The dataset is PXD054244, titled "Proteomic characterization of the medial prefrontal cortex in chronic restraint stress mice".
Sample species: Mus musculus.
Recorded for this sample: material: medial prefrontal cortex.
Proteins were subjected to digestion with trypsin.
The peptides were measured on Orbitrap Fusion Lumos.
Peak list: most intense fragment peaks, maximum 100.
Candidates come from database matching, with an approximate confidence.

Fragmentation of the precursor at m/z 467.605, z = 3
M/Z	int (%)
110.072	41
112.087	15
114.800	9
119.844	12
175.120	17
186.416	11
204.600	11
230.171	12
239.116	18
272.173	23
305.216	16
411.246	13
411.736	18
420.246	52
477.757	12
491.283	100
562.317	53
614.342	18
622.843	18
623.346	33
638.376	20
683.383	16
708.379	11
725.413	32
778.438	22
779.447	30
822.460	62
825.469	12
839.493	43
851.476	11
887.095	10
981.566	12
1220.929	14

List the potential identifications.
(+304.21)-DAAPSQVRPR (very strong, 99%)

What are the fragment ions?
491.283  b_2
822.460  y_7-NH3
562.317  b_3
420.246  b_1
839.493  y_7
725.413  y_6-NH3
272.173  y_2
638.376  y_5-NH3
411.736  y_7-NH3++
175.120  y_1
305.216  tag ion
112.087  immonium R-NH3
411.246  y_3-NH3
981.566  y_9

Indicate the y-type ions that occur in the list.
y1, y2, y7 and y9.